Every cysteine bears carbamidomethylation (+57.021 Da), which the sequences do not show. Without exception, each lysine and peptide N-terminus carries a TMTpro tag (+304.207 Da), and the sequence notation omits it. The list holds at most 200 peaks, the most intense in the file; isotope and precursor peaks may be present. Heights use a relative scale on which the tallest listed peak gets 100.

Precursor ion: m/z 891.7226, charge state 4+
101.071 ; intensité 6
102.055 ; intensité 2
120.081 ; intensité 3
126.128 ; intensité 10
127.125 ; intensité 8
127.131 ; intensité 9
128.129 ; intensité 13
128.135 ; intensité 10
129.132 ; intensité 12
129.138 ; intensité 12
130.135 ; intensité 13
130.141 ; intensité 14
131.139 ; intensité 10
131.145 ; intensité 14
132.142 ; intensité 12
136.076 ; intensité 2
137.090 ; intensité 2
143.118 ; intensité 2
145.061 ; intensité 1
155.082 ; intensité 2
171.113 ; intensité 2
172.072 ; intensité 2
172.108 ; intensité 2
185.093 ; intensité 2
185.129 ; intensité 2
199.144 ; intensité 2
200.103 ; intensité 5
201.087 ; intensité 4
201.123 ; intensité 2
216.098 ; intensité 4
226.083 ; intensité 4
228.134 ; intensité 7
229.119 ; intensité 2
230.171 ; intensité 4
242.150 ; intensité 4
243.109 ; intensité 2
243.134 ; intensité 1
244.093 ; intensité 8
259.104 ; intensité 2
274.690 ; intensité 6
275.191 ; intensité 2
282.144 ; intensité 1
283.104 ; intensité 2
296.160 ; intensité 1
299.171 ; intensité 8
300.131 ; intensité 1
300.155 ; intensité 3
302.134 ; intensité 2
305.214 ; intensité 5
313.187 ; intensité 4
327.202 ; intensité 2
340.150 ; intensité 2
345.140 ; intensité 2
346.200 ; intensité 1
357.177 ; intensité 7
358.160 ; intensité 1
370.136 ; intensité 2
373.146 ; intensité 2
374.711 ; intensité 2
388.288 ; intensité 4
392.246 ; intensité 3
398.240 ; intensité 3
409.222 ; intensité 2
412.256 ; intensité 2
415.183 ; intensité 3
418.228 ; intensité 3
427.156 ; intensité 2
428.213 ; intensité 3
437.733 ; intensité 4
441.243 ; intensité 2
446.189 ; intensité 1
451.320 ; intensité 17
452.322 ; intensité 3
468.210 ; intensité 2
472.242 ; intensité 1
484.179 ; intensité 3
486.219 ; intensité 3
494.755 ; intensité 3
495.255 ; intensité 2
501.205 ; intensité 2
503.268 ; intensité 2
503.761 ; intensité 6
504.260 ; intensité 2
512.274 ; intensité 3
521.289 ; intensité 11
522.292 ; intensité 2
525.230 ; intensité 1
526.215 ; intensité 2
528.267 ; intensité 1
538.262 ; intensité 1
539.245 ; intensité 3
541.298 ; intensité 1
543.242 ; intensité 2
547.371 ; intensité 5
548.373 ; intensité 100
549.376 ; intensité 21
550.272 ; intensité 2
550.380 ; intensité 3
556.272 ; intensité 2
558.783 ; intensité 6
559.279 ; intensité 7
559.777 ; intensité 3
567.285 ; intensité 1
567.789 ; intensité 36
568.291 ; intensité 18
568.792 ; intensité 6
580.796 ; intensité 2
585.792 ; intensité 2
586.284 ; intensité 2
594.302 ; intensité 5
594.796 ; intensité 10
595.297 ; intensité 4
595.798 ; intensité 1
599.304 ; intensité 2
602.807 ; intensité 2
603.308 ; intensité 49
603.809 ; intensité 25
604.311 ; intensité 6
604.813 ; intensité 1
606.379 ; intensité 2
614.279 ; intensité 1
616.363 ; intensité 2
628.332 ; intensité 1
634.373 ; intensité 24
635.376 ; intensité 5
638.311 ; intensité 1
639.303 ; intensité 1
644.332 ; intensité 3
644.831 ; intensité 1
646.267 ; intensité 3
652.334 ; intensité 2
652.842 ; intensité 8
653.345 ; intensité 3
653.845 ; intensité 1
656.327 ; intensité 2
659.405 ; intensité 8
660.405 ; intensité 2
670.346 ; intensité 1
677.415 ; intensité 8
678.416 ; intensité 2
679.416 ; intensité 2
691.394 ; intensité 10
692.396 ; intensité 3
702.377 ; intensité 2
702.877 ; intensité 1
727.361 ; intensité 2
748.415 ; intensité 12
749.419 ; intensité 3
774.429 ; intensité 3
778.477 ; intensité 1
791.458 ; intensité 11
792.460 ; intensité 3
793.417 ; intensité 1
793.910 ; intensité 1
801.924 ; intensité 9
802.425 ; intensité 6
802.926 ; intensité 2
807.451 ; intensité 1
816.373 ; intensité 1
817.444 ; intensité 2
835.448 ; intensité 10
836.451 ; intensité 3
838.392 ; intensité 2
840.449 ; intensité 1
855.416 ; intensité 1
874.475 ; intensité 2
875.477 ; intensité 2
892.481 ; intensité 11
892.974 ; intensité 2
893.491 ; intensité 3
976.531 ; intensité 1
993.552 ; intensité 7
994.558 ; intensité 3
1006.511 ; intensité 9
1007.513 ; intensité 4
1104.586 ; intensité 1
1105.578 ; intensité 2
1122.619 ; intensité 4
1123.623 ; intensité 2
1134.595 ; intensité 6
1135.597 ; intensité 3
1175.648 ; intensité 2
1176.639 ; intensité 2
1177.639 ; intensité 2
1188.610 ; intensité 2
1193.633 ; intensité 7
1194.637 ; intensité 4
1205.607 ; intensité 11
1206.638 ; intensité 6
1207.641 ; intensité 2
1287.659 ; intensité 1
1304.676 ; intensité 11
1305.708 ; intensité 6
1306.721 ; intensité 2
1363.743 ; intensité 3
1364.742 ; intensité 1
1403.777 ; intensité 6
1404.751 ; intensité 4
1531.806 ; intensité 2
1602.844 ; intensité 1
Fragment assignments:
y_1 +K	451.320
y_2 +P	548.373
y_2^2	274.690
y_3 +E	677.415
y_4 +N	791.458
y_6 +TT	993.552
y_8 +AE	1193.633
y_10 +GI	1363.743
y_28^4	793.910
b_1 +S	392.246
b_2 +E	521.289
b_3 +I	634.373
b_4 +G	691.394
b_5 +G	748.415
b_6 +S	835.448
b_8 +GN	1006.511
b_10 +QA	1205.607
b_11 +V	1304.676
b_13 +VQ	1531.806
b_14 +A	1602.844
y_3-18	659.405
y_4-17	774.429
y_5-17	875.477
y_6-17	976.531
y_7-18	1104.586
y_7-17	1105.578
b_3-18	616.363
b_6-18	817.444
b_11-17	1287.659
a_3	606.379
a_6	807.451
int IG-28	143.118
int GS	145.061
int IG	171.113
int GN	172.072
int QA-28	172.108
int AI	185.129
int VV	199.144
int QA	200.103
int AE	201.087
int DL-28	201.123
int TN	216.098
int VQ	228.134
int DL	229.119
int IQ	242.150
int NQ	243.109
int EI	243.134
int QD	244.093
int SGN	259.104
int EIG-18	282.144
int QAV	299.171
int GNQ	300.131
int EIG	300.155
int AET	302.134
int QAI	313.187
int VVQ	327.202
int DLE-18	340.150
int TNE	345.140
int IQD	357.177
int DLE	358.160
int QAVV	398.240
int VQAI	412.256
int DLEG	415.183
int AIQD	428.213
int QAIQ	441.243
int ETTN	446.189
int QDLE	486.219
imm(Q)	101.071
imm(E)	102.055
tag ion	305.214
tag reporter	126.128
tag reporter	127.125
tag reporter	127.131
tag reporter	128.129
tag reporter	128.135
tag reporter	129.132
tag reporter	129.138
tag reporter	130.135
tag reporter	130.141
tag reporter	131.139
tag reporter	131.145
tag reporter	132.142
y_2^2 isotope	275.191
y_1 isotope	452.322
b_2 isotope	522.292
y_2 isotope	549.376
y_2 2nd isotope	550.380
b_3 isotope	635.376
y_3-18 isotope	660.405
y_3 isotope	678.416
y_3 2nd isotope	679.416
b_4 isotope	692.396
b_5 isotope	749.419
y_4 isotope	792.460
b_6 isotope	836.451
y_6 isotope	994.558
b_8 isotope	1007.513
y_8 isotope	1194.637
y_10 isotope	1364.742
Top hit: SEIGGSGNQAVVQAIQDLEGIAETTNEPK, 0.99
PTMs: only the fixed ones; Theoretical neutral mass: 3562.8612 Da; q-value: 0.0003; Order not fixed by the main ion series: G7-N8, Q9-A10, V12-Q13, I15-E19, G20-I21, A22-E23

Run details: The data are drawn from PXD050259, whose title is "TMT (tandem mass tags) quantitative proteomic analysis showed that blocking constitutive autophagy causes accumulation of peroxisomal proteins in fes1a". The sample was prepared from Arabidopsis thaliana. Recorded for this sample: material: seedlings; medium: MS solid medium. Enzyme: trypsin. MS/MS on Q Exactive HF, fragmentation by HCD.